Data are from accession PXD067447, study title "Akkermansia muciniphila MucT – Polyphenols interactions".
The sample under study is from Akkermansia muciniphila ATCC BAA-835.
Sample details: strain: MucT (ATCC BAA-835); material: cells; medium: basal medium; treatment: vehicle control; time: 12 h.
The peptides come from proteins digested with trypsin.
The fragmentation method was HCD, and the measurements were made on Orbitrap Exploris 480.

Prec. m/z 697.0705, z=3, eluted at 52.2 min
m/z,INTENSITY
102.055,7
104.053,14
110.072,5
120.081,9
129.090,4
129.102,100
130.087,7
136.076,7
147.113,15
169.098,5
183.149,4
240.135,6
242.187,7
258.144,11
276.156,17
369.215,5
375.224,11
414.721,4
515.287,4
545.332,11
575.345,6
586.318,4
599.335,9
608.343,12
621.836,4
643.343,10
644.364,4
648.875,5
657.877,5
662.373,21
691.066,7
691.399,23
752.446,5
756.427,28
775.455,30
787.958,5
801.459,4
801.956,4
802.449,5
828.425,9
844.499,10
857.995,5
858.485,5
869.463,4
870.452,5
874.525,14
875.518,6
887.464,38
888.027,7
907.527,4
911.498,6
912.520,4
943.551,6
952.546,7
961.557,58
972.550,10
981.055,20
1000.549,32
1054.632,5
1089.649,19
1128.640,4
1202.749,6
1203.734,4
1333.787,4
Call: KGESIAGLMLKSVLSSLVEK (confidence 0.99)
Modifications: none | Formula: C92H165N23O29S | Calculated mass: 2088.1864 Da | Share of listed intensity explained: 87% | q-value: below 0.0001 | Precursor neutral mass: 2088.190 Da
Assignments:
* 102.06 = immonium E
* 104.05 = immonium M
* 129.10 = y_1-H2O
* 130.09 = y_1-NH3
* 147.11 = y_1
* 169.10 = b_2-NH3
* 242.19 = int LK
* 258.14 = b_5^2
* 276.16 = y_2
* 375.22 = y_3
* 515.29 = b_5
* 545.33 = y_10^2
* 575.35 = y_5
* 586.32 = b_6
* 599.34 = b_12-H2O^2
* 608.34 = b_12^2
* 643.34 = b_7
* 644.36 = y_6-H2O
* 648.88 = b_13-H2O^2
* 657.88 = b_13^2
* 662.37 = y_6
* 691.07 = p-H2O^3
* 691.40 = p-NH3^3
* 752.45 = y_14^2
* 756.43 = b_8
* 775.46 = y_7
* 787.96 = y_15^2
* 801.46 = b_16^2
* 801.96 = b_16^2 M+1
* 844.50 = y_16^2
* 858.00 = b_17^2
* 869.46 = b_9-H2O
* 870.45 = b_9-NH3
* 874.53 = y_8
* 887.46 = b_9
* 888.03 = y_17^2
* 907.53 = b_18^2
* 943.55 = y_9-H2O
* 952.55 = y_18^2
* 961.56 = y_9
* 972.55 = y_19-NH3^2
* 981.06 = y_19^2
* 1000.55 = b_10
* 1089.65 = y_10
* 1128.64 = b_11
* 1202.75 = y_11
* 1333.79 = y_12